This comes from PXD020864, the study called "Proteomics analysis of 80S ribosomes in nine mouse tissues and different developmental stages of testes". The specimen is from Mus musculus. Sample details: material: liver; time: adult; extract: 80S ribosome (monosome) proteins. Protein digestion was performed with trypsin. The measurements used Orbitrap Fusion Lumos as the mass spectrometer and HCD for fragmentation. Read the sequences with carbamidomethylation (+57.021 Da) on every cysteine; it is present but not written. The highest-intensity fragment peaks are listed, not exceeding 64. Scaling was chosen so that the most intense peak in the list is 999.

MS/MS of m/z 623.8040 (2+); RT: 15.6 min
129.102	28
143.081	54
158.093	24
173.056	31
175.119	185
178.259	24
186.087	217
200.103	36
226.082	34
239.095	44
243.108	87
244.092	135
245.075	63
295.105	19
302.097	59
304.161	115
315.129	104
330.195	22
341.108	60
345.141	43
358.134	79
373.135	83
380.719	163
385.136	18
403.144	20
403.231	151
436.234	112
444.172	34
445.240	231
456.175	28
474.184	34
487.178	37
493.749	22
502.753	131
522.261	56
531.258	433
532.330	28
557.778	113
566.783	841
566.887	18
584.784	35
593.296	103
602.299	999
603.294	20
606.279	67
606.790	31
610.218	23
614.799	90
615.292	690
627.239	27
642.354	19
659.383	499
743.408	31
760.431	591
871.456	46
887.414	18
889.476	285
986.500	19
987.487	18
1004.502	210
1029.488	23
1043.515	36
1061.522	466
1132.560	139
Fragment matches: y1 +R at 175.12 | y2 +E at 304.16 | y3 +V at 403.23 | y6 +GAK at 659.38 | y6++ at 330.20 | y7 +T at 760.43 | y7++ at 380.72 | y8 +E at 889.48 | y8++ at 445.24 | y9 +D at 1004.50 | y9++ at 502.75 | y10 +G at 1061.52 | y11 +A at 1132.56 | y11++ at 566.78 | b2 +(+43.01)-AA at 186.09 | b3 +G at 243.11 | b4 +D at 358.13 | b5 +E at 487.18 | y6-NH3 at 642.35 | y7-NH3 at 743.41 | y8-H2O at 871.46 | y8-H2O++ at 436.23 | y9-H2O++ at 493.75 | y10-H2O at 1043.52 | y10-H2O++ at 522.26 | y11-H2O++ at 557.78 | b7-H2O at 627.24 | a2 at 158.09 | precursor-H2O++ at 614.80 | precursor-NH3++ at 615.29 | internal GD at 173.06 | internal AGD at 244.09 | internal DE at 245.08 | internal GDE at 302.10 | internal AGDE at 373.14 | internal GDET at 403.14
Plausible peptides:
1. (+43.01)-AAGDETGAKVER: 0.85
2. another sequence or form: 0.15
Modifications: carbamylation on the N-terminus
Calculated mass: 1245.5949 Da
Explained intensity: 72%
Neutral mass: 1245.593 Da
Order not fixed by the main ion series: G7-K9